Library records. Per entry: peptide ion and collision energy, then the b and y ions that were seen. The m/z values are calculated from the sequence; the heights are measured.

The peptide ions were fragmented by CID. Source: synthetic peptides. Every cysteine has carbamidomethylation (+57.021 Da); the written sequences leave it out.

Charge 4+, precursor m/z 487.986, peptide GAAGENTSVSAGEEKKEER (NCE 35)
-----
200.10[0.01] (b3)
388.19[0.02] (y10³⁺)
474.24[0.03] (y7²⁺)
502.75[0.02] (y8²⁺)
521.93[0.02] (y14³⁺)
538.27[0.01] (y9²⁺)
564.94[0.04] (y15³⁺)
581.79[0.08] (y10²⁺)
583.95[0.31] (y16³⁺)
607.63[1.00] (y17³⁺)
631.32[0.04] (y11²⁺)
674.84[0.02] (y12²⁺)
782.38[0.01] (y14²⁺)
-----

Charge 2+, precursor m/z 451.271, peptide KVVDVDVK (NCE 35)
-----
147.11[0.05] (y1)
228.17[0.11] (b2)
246.18[0.78] (y2)
327.24[0.02] (b3)
328.68[0.02] (b6²⁺)
337.69[0.03] (y6²⁺)
361.21[0.02] (y3)
378.22[0.02] (b7²⁺)
387.22[0.01] (y7²⁺)
442.27[0.50] (b4)
460.28[0.10] (y4)
541.33[0.02] (b5)
575.30[0.05] (y5)
656.36[1.00] (b6)
674.37[0.27] (y6)
755.43[0.07] (b7)
773.44[0.31] (y7)
-----

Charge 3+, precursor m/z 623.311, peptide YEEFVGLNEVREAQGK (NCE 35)
-----
202.12[0.03] (y4²⁺)
293.11[0.11] (b2)
394.22[0.01] (y7²⁺)
422.16[0.04] (b3)
515.77[0.03] (y9²⁺)
569.22[0.03] (b4)
572.31[0.03] (y10²⁺)
600.82[0.25] (y11²⁺)
650.35[0.13] (y12²⁺)
668.29[0.04] (b5)
723.89[0.16] (y13²⁺)
788.41[1.00] (y14²⁺)
852.93[0.08] (y15²⁺)
-----